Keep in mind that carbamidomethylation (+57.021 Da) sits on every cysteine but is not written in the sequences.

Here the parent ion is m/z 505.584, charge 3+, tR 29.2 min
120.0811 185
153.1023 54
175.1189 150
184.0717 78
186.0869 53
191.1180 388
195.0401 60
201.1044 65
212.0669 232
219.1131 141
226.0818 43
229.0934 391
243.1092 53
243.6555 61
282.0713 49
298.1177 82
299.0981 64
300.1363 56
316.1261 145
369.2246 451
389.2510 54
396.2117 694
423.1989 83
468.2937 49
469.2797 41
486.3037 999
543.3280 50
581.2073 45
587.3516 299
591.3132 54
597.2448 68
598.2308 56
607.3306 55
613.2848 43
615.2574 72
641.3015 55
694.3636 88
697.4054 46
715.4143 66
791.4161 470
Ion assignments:
486.3037 → y4
229.0934 → b2
587.3516 → y5
212.0669 → b2-NH3
175.1189 → y1
316.1261 → b3
298.1177 → b3-H2O
615.2574 → b6
597.2448 → b6-H2O
715.4143 → y6
299.0981 → b3-NH3
243.6555 → y4^2
598.2308 → b6-NH3
300.1363 → int PMA
591.3132 → y11-H2O^2
389.2510 → y3
186.0869 → int AN
243.1092 → int NQ
468.2937 → y4-H2O
697.4054 → y6-H2O
469.2797 → y4-NH3
Assignment: NNSPMAANQTPTLR
Match probability: 99%
Not ruled out: none
PTMs: none
Backbone bonds with an ion: 8 of 13
Neutral mass: 1513.730 Da
Stretches of unproven order: P4-A6, A7-N8, T12-L13

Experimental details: Sample organism: Homo sapiens. enzyme=trypsin. Fragmented using HCD.